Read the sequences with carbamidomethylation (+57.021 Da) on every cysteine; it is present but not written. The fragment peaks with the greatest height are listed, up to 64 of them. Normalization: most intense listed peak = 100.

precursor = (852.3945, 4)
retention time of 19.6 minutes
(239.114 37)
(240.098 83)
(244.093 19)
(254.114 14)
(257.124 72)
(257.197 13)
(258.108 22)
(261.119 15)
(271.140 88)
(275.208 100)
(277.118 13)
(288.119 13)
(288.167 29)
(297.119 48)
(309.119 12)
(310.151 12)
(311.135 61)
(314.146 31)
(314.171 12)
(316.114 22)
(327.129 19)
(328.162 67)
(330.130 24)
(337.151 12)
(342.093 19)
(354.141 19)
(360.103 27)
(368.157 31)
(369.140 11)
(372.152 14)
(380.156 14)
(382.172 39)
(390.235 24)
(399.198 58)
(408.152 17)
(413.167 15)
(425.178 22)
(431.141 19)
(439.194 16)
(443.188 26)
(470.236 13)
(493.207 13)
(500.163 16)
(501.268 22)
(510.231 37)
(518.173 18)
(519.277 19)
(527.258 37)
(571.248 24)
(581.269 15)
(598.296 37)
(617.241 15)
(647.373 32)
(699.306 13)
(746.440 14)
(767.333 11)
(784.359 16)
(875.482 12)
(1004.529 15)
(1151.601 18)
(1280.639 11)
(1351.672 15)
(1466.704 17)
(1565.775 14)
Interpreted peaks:
275.208 y2 +KK
390.235 y3 +D
519.277 y4 +E
647.373 y5 +K
746.440 y6 +V
875.482 y7 +E
1004.529 y8 +E
1151.601 y9 +F
1280.639 y10 +E
1351.672 y11 +A
1466.704 y12 +D
1565.775 y13 +V
271.140 b3 +AQA
399.198 b4 +Q
527.258 b5 +Q
598.296 b6 +A
784.359 b8 +GE
257.197 y2-H2O
501.268 y4-H2O
254.114 b3-NH3
382.172 b4-NH3
510.231 b5-NH3
581.269 b6-NH3
767.333 b8-NH3
240.098 internal-AGE-H2O
244.093 internal-GEG
257.124 internal-QAG
258.108 internal-AGE
288.119 internal-SAE
314.146 internal-GQQ
314.171 internal-DVV
316.114 internal-AED
328.162 internal-QAQ
330.130 internal-DDV
342.093 internal-EDD-H2O
360.103 internal-EDD
372.152 internal-GEGQ
431.141 internal-AEDD
443.188 internal-EGQQ
Peptide: AQAQQAGEGQQQSAEDDVVDAEFEEVKEDKK
Posterior probability: 0.98
Other candidates: none in contention
Elemental formula: C140H220N40O59; Monoisotopic mass: 3405.5444 Da; Error: +1.3 ppm; Residues whose order the peaks leave open: A1-A3, G7-E8, G9-V18

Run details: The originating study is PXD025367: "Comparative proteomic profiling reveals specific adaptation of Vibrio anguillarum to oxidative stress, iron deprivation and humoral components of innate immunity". The sample analysed here came from Vibrio anguillarum. enzyme=trypsin. Acquired on Q Exactive with HCD.